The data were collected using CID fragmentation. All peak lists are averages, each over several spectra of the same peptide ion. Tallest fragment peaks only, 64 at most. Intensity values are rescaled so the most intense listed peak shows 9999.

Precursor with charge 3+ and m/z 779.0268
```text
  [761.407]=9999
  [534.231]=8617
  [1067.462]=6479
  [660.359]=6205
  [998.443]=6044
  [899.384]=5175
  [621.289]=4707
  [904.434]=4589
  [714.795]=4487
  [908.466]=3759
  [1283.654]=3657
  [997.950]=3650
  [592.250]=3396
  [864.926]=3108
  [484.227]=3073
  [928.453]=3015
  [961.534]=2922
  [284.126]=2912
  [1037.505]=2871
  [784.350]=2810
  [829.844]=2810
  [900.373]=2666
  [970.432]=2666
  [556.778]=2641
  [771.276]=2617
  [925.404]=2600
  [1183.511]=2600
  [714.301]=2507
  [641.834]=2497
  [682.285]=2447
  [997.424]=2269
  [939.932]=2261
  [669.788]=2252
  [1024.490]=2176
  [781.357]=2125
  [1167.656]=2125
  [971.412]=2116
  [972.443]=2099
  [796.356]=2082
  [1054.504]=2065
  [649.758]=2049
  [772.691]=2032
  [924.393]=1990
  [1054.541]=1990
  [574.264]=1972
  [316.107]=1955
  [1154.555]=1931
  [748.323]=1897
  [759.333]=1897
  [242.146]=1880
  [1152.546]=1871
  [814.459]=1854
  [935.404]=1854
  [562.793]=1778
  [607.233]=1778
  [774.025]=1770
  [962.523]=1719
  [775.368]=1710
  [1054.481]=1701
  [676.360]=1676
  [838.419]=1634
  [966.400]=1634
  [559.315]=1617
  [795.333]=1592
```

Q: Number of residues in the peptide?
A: Length: 20 residues.

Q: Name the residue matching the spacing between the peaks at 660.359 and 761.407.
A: The match is threonine (T): gap 101.048, residue mass 101.048.

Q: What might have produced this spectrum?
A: DAC(+57.02)VHVVN(+0.98)TWDEFTTALNNK [high]

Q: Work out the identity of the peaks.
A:
| m/z | ion |
|---|---|
| 761.407 | y7 |
| 660.359 | y6 |
| 908.466 | y8 |
| 592.250 | b10^2 |
| 1037.505 | y9 |
| 829.844 | b14-NH3^2 |
| 1183.511 | b10 |
| 714.301 | b12^2 |
| 682.285 | b6 |
| 997.424 | b9 |
| 781.357 | b7 |
| 972.443 | b17-NH3^2 |
| 649.758 | b11^2 |
| 924.393 | b16^2 |
| 1152.546 | y10 |
| 559.315 | y5 |

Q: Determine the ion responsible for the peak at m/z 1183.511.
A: At m/z 1183.511: b10, corresponding to the first 10 residues (DACVHVVNTW), charge 1+.